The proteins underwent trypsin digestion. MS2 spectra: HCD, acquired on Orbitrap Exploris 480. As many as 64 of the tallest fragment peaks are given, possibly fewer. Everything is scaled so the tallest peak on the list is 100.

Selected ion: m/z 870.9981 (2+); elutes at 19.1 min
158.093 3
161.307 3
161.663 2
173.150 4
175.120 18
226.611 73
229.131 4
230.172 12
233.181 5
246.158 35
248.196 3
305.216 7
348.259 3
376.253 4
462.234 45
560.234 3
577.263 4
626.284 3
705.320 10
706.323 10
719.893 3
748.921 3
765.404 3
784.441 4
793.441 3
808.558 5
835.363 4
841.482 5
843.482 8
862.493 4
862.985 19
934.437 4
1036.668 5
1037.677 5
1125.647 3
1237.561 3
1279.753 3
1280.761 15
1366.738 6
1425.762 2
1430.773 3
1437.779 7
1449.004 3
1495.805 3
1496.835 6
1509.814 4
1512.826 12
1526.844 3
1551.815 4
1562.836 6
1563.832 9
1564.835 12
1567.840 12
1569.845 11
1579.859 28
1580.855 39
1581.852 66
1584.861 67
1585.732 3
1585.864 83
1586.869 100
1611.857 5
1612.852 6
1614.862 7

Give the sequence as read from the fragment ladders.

The neutral mass of the precursor (m/z 870.9981, 2+) is 1739.982 Da.

y ladder, read from the C-terminal end, beginning with water plus a proton (19.018):
y1 175.120: +156.102 = R
y2 246.158: +71.038 = A
y4 462.234: +216.076 = a gap that fits C + L/I, or D + T, or E + S (order open)
y5 577.263: +115.029 = D
y6 705.320: +128.057 = Q
Whole peptide (MH+) minus the last y ion: 1035.67 = a gap that this step does not resolve

b ions read from the N-terminal end; the starting point is a proton (1.007):
b1 376.253: +375.246 = A with the terminal +304.21
b2 808.558: +432.305 = K(+304.21)
b4 1036.668: +228.110 = a gap that fits D + L/I, or E + V, or M + P (order open)
b6 1279.753: +243.085 = a gap that fits D + Q, or E + N, or G + W (order open)

So far the sequence reads [TMTpro]-AK[TMTpro]<gap 228.110>QD<gap 216.076>AR, with masses in place of the unread parts.

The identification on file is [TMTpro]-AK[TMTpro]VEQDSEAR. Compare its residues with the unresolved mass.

Gap 228.110 -> VE (228.111)
Gap 216.076 -> SE (216.075)
The peptide's calculated mass is 1739.966 Da.

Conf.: confident
Assigned peaks: 158.093 (y1-NH3); 175.120 (y1); 229.131 (y2-NH3); 246.158 (y2); 305.216 (cleaved tag); 348.259 (a1); 376.253 (b1); 462.234 (y4); 560.234 (y5-NH3); 577.263 (y5); 705.320 (y6); 808.558 (b2); 1036.668 (b4); 1037.677 (b4 isotope); 1279.753 (b6)